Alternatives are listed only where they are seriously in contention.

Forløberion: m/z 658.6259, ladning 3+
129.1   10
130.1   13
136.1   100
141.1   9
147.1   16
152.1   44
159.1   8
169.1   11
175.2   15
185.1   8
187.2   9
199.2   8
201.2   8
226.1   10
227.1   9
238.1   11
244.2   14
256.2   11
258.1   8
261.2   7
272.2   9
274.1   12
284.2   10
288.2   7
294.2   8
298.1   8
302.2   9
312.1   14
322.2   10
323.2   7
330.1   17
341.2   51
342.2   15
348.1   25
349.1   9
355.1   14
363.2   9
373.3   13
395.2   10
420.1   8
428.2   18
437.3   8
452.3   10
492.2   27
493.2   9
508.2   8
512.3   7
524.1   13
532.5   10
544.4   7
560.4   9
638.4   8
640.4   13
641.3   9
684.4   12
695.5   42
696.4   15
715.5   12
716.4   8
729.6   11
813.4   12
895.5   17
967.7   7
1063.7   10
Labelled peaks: y1-H2O at 129.1; y1-NH3 at 130.1; b2-H3PO4 at 141.1; y1 at 147.1; y2-H2O at 226.1; y2 at 244.2; b3-H3PO4 at 322.2; y3 at 341.2; y6 2+ at 348.1; b3 at 420.1; y10 2+ at 532.5; b12 2+ at 640.4; b7-H3PO4 at 684.4; y6 at 695.5; y6 isotope at 696.4; y14 2+ at 729.6; b8-H3PO4 at 813.4; y8 at 895.5; y10 at 1063.7
Suggested sequence: S(+79.97)AT(+79.97)PPPAEPASLPQEPPK - 0.99
PTMs: phosphorylation on S1 and phosphorylation on T3; Elemental formula: C81H130N20O33P2; Theoretical neutral mass: 1972.8584 Da; Explained intensity: 34%; Cleavages seen: 8 of 17; From protein: Ras GTPase-activating protein-binding protein 2 (G3bp2, P97379); Species: Mus musculus; Residues the ladder does not order: S1-T3, P5-E8, P9-A10, S11-L12, P13-E15

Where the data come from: In terms of species, the sample is from Mus musculus. The mass spectrometer used for acquisition was Orbitrap Fusion Lumos. Fragment masses are of low resolution, good to about 0.5 m/z.